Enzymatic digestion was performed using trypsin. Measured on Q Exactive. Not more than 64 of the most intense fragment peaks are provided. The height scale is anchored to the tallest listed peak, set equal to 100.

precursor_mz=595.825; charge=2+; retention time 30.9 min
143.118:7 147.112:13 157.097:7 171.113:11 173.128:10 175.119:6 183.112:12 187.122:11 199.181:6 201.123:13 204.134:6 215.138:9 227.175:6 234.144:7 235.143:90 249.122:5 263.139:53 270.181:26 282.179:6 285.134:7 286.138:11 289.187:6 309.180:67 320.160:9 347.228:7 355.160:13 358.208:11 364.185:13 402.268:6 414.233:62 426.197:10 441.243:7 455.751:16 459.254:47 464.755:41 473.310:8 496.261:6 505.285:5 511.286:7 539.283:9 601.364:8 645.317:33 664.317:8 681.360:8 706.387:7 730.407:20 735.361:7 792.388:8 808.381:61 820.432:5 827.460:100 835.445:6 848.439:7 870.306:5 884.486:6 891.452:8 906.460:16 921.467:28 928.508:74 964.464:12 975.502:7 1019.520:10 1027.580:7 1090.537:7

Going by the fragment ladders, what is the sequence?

The precursor is at m/z 595.825, its charge is 2+, and its neutral mass is 1189.635 Da.

y series, reading in from the C-terminus, initial value water plus a proton (19.018):
y1 147.112: +128.094 = K
y3 289.187: +142.075 = a mass that would fit A + A
y4 402.268: +113.081 = L/I
y5 473.310: +71.042 = A
y6 601.364: +128.054 = Q
y7 730.407: +129.043 = E
y8 827.460: +97.053 = P
y9 928.508: +101.048 = T
y10 1027.580: +99.072 = V
Last y -> MH+ (whole peptide): 163.06 = Y

Stepping through the b ions from the N-terminus, beginning from a proton (1.007):
b2 263.139: +262.132 = a gap consistent with V + Y
b3 364.185: +101.046 = T

Together the steps give YVTPEQAL[gap 142.075]K, with each open stretch written as its mass. L is written for L/I.

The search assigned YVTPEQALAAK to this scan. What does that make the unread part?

- AA: calculated 142.074, observed 142.075
Calculated mass 1189.634 Da; observed 1189.635 Da.

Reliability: 0.99
Ions assigned:
y1	147.11
y2-NH3	201.12
a2	235.14
b2	263.14
y3	289.19
internal-PEQ	355.16
b3	364.19
y4	402.27
y8++	414.23
internal-PEQA	426.20
y9-H2O++	455.75
y9++	464.76
y5	473.31
y10-H2O++	505.29
internal-PEQAL	539.28
y6	601.36
y7	730.41
y8	827.46
y9	928.51
y10	1027.58
Apparently also in the isolation window: GVILYGEPGTGK, 2+, precursor 595.82. Ions: b2 157.10, y2 204.13, b3 270.18, y5 459.25, y7 645.32, y8 808.38, y9 921.47